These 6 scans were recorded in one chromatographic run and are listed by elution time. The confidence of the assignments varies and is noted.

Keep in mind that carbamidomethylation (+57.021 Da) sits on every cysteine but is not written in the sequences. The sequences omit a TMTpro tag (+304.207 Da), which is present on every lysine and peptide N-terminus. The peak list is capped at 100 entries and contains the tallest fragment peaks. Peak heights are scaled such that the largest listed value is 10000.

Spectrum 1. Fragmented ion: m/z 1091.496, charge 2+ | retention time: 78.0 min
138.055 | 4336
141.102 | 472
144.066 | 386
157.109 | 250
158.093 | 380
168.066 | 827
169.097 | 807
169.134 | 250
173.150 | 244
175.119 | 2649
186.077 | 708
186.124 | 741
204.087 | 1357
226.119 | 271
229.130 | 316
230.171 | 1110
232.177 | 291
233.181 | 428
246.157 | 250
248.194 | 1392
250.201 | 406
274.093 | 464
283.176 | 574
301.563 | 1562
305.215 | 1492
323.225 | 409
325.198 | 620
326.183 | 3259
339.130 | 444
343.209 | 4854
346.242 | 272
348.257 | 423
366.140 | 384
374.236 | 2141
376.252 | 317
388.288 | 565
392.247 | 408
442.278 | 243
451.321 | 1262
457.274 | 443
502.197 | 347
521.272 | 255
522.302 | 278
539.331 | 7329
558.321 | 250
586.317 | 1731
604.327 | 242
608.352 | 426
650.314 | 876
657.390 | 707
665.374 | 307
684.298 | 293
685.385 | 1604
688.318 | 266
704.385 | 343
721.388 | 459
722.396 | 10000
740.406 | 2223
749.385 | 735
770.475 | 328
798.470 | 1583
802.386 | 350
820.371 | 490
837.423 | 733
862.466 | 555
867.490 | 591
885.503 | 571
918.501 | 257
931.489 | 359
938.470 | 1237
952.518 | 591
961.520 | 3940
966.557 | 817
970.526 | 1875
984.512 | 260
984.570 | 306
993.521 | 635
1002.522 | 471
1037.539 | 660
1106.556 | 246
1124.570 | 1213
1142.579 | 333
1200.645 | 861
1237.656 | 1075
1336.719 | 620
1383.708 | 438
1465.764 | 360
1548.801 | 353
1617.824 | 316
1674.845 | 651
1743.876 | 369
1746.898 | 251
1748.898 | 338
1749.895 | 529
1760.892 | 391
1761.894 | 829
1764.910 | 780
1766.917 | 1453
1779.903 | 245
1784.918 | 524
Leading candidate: S(+79.97)M(+15.99)EVLSVTDGGS(+79.97)PVPAR (99%)
PTMs: phosphorylation on S1, oxidation on M2 and phosphorylation on S12
Calculated monoisotopic mass: 2180.9751 Da
Intensity explained: 45%
Annotated peaks: internal PA-CO = 141.102; y1-H2O = 157.109; y1-NH3 = 158.093; internal PA = 169.097; y1 = 175.119; y2-NH3 = 229.130; y2 = 246.157; intact tag = 305.215; y3-H2O = 325.198; y3-NH3 = 326.183; y3 = 343.209; y4 = 442.278; b2-H3PO4 = 521.272; y5-NH3 = 522.302; y5 = 539.331; y6-H3PO4 = 608.352; b3-H3PO4 = 650.314; y7-H3PO4 = 665.374; b3-CH4SO = 684.298; y6-H2O = 688.318; y8-H3PO4 = 722.396; b4-H3PO4 = 749.385; y8 = 820.371; y9-H3PO4 = 837.423; b5-H3PO4 = 862.466; y10-H3PO4 = 938.470; y11-H3PO4 = 1037.539; y12-H3PO4 = 1124.570; y13-H3PO4 = 1237.656; y14-H3PO4 = 1336.719; y15-H3PO4 = 1465.764

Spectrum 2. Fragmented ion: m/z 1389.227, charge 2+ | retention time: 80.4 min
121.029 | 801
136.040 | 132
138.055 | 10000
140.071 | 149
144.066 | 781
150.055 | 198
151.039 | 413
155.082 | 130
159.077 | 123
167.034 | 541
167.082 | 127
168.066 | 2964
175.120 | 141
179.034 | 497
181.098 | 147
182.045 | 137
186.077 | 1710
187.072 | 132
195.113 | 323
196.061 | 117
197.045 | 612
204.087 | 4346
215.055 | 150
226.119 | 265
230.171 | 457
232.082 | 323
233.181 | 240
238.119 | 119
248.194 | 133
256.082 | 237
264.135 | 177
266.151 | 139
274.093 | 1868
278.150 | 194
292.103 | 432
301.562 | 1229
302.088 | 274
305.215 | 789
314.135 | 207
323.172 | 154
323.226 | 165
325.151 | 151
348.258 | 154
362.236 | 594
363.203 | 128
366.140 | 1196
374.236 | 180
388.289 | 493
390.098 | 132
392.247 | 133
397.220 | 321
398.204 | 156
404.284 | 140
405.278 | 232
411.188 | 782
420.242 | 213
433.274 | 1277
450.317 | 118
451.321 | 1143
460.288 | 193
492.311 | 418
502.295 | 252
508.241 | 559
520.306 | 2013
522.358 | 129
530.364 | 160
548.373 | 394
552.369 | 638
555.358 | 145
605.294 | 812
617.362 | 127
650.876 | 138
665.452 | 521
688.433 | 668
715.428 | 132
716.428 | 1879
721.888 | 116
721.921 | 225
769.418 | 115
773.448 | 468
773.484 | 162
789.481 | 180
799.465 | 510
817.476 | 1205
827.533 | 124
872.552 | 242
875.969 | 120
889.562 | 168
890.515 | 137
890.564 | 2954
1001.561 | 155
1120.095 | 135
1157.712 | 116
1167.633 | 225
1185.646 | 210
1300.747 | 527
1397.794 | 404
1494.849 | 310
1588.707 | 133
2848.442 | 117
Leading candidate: GASPVTPSTT(+79.97)PPPPTDPQLTK (70%) or GASPVTPST(+79.97)TPPPPTDPQLTK (20%)
The site of the modification is ambiguous.
Annotated peaks for the leading candidate: intact tag = 305.215; internal PTD = 314.135; b1 = 362.236; a2 = 405.278; internal PPTD = 411.188; b2 = 433.274; y1 = 451.321; a3 = 492.311; b3-H2O = 502.295; internal PPPTD = 508.241; b3 = 520.306; y2 = 552.369; internal PPPPTD = 605.294; b4 = 617.362; y3 = 665.452; a5 = 688.433; b5 = 716.428; a6 = 789.481; b6-H2O = 799.465; b6 = 817.476; y5-H2O = 872.552; y5 = 890.564; b8 = 1001.561; b10-H3PO4 = 1185.646; y9 = 1300.747; y10 = 1397.794; y11 = 1494.849

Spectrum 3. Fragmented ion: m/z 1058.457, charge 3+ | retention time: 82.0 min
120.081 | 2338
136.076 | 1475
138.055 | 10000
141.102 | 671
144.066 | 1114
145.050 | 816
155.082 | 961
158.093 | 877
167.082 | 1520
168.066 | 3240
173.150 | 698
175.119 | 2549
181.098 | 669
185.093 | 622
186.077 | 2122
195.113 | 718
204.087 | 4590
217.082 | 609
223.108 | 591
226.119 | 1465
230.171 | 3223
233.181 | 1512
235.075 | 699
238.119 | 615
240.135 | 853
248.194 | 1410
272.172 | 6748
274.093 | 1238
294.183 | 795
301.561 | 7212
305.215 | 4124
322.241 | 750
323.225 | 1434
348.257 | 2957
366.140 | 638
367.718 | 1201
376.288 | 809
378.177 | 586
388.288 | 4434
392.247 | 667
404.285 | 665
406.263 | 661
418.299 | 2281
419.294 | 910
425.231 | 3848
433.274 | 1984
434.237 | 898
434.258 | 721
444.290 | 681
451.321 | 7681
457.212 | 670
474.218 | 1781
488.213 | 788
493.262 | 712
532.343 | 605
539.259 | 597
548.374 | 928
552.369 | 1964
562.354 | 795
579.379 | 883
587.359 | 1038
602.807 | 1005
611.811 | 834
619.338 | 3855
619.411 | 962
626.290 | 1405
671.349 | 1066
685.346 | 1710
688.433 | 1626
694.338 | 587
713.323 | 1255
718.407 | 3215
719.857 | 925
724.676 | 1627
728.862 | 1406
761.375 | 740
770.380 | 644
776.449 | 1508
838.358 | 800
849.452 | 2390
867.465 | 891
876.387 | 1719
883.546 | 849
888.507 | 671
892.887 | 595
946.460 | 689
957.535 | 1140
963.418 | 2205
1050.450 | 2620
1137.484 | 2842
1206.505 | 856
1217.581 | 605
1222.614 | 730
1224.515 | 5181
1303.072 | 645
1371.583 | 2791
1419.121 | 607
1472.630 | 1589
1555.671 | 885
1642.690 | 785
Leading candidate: RGS(+79.97)FDATGSGFSM(+15.99)TFSSSSYSSSGYGR (98%)
PTMs: phosphorylation on S3 and oxidation on M13
Calculated monoisotopic mass: 3172.3406 Da
Intensity explained: 30%
Annotated peaks: Imm-F = 120.081; Imm-Y = 136.076; y1-NH3 = 158.093; y1 = 175.119; b3-H3PO4²⁺ = 294.183; intact tag = 305.215; b4-H3PO4²⁺ = 367.718; y3-NH3 = 378.177; b5-H3PO4²⁺ = 425.231; b5²⁺ = 474.218; y5 = 539.259; b3-H3PO4 = 587.359; b10-H3PO4²⁺ = 611.811; y6 = 626.290; y7 = 713.323; b12-H3PO4²⁺ = 728.862; b5-H3PO4 = 849.452; y8 = 876.387; b14-H2O²⁺ = 892.887; y9 = 963.418; y10 = 1050.450; y11 = 1137.484; y12-H2O = 1206.505; b10-H3PO4 = 1222.614; y12 = 1224.515; y13 = 1371.583; y14 = 1472.630; y15-CH4SO = 1555.671

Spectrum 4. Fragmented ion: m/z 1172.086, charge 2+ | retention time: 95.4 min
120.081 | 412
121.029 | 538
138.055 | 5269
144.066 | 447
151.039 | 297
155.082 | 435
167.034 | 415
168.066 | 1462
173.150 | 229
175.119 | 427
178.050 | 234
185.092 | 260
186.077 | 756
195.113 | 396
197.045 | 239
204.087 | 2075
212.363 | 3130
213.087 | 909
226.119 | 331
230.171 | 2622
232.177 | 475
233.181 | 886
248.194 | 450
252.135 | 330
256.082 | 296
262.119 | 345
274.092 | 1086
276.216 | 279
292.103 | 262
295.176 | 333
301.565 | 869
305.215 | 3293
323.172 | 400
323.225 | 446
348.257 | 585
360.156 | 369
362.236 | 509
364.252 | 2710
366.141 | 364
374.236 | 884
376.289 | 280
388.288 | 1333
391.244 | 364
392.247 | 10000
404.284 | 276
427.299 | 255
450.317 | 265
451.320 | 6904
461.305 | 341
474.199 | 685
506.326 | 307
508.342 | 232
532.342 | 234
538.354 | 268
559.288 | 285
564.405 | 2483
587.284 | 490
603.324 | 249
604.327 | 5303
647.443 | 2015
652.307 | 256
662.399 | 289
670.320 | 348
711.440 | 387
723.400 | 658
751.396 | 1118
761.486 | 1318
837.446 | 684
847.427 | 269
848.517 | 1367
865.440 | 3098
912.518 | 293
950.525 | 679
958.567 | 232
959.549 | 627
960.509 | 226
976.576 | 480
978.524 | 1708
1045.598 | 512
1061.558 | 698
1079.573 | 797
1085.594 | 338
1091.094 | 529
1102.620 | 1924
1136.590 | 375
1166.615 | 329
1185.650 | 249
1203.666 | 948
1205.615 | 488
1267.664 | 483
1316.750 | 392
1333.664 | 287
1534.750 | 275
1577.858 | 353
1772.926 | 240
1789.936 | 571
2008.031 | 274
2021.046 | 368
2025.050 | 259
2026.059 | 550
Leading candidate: SPDFNLTGS(+79.97)QSNM(+15.99)LK (98%)
PTMs: phosphorylation on S9 and oxidation on M13
Calculated monoisotopic mass: 2342.1475 Da
Intensity explained: 56%
Annotated peaks: Imm-F = 120.081; internal PD-CO = 185.092; internal PD = 213.087; internal FN = 262.119; intact tag = 305.215; internal PDF = 360.156; a1 = 364.252; b1 = 392.247; y1 = 451.320; a2 = 461.305; internal PDFN = 474.199; y2 = 564.405; internal PDFNL = 587.284; b3 = 604.327; y3-CH4SO = 647.443; y3 = 711.440; a4 = 723.400; b4 = 751.396; y4-CH4SO = 761.486; a5 = 837.446; b5-H2O = 847.427; y5-CH4SO = 848.517; b5 = 865.440; y5 = 912.518; a6 = 950.525; b6-H2O = 960.509; y6-CH4SO = 976.576; b6 = 978.524; b7-H2O = 1061.558; b7 = 1079.573; b8 = 1136.590; y8-H3PO4 = 1166.615; b9-H3PO4 = 1205.615; y9-H3PO4 = 1267.664; b10-H3PO4 = 1333.664; b12-H3PO4 = 1534.750

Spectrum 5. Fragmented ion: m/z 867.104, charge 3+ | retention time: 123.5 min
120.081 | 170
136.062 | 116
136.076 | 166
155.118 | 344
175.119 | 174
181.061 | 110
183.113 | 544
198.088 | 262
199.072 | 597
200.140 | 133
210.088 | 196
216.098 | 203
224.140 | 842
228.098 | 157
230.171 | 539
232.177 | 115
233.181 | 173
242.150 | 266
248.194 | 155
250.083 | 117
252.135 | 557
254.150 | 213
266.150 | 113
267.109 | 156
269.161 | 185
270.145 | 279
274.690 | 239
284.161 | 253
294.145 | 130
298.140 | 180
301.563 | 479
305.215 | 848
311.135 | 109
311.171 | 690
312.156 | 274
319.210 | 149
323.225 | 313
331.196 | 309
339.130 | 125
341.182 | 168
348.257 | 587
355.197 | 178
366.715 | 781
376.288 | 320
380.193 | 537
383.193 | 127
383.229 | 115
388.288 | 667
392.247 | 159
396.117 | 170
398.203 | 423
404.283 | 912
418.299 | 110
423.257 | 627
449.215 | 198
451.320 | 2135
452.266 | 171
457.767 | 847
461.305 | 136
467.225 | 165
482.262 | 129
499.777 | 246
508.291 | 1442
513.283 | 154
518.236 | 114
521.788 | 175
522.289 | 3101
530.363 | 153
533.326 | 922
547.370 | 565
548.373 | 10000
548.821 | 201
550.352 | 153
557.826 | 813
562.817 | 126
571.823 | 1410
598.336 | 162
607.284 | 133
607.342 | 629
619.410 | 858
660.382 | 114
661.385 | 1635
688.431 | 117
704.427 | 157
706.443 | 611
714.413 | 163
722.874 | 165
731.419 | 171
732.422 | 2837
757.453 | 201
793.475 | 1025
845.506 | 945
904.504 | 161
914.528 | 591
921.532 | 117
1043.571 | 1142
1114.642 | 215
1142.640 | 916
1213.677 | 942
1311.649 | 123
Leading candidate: VEQALS(+79.97)EVASS(+79.97)LQSSAPK (50%) or VEQALS(+79.97)EVAS(+79.97)SLQSSAPK (50%)
The site of the modification is ambiguous.
Annotated peaks for the leading candidate: internal QS-H2O = 198.088; internal QS = 216.098; internal LQ = 242.150; y2²⁺ = 274.690; intact tag = 305.215; a1 = 376.288; internal S(+79.97)EV = 396.117; b1 = 404.283; y1 = 451.320; y6-H2O²⁺ = 452.266; y2-H2O = 530.363; b2 = 533.326; y2 = 548.373; y3 = 619.410; b3 = 661.385; y4-H2O = 688.431; a4 = 704.427; y4 = 706.443; b4-H2O = 714.413; b4 = 732.422; y5 = 793.475; b5 = 845.506; y6-NH3 = 904.504; b6-H3PO4 = 914.528; y6 = 921.532; b7-H3PO4 = 1043.571; b8-H3PO4 = 1142.640; b9-H3PO4 = 1213.677; b9 = 1311.649

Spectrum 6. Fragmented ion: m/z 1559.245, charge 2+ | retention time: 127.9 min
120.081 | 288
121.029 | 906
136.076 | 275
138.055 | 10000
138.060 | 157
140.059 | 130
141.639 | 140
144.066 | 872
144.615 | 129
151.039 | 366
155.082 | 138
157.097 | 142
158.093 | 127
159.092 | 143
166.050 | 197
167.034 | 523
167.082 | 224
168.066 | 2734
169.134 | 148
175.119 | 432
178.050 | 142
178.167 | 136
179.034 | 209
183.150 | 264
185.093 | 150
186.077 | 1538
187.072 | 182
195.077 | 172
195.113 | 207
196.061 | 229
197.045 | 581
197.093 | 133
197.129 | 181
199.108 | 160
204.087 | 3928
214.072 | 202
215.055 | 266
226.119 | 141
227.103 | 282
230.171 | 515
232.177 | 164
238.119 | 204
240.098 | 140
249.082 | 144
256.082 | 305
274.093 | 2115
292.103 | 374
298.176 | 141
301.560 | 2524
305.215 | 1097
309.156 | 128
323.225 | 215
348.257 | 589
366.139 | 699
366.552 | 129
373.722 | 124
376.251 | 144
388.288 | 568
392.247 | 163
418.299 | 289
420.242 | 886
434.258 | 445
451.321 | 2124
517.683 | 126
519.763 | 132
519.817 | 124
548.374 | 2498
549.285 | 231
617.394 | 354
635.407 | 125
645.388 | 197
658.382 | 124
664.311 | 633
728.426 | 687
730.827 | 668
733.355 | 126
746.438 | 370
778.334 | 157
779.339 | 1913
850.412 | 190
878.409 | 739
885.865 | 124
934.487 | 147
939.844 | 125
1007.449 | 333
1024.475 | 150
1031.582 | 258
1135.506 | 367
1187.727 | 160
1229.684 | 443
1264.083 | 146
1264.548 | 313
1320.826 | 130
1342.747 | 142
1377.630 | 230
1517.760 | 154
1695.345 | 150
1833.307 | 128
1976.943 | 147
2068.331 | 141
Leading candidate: DEDDVEQELANLDPTWVES(+79.97)PK (85%) or DEDDVEQELANLDPT(+79.97)WVESPK (10%)
The site of the modification is ambiguous.
PTMs: phosphorylation on S19
Calculated monoisotopic mass: 3116.4724 Da
Intensity explained: 24%
Annotated peaks for the leading candidate: Imm-W = 159.092; intact tag = 305.215; a1 = 392.247; b1 = 420.242; y1 = 451.321; y2 = 548.374; b2 = 549.285; y3-H3PO4 = 617.394; b3 = 664.311; y4-H3PO4 = 746.438; b4 = 779.339; a5 = 850.412; b5 = 878.409; b6 = 1007.449; y6-H3PO4 = 1031.582; b7 = 1135.506; y8-H3PO4 = 1229.684; b8 = 1264.548; b9 = 1377.630

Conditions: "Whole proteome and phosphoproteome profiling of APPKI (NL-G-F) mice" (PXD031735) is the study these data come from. In terms of species, the sample is from Mus musculus. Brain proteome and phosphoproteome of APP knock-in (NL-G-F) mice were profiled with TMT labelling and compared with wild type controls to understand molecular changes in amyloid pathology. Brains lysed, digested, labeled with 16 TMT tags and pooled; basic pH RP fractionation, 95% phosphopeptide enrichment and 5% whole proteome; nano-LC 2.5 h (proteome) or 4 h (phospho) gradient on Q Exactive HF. Conditions of this sample: material: brain. Protein digestion was performed with trypsin. Acquired on Q Exactive HF with HCD.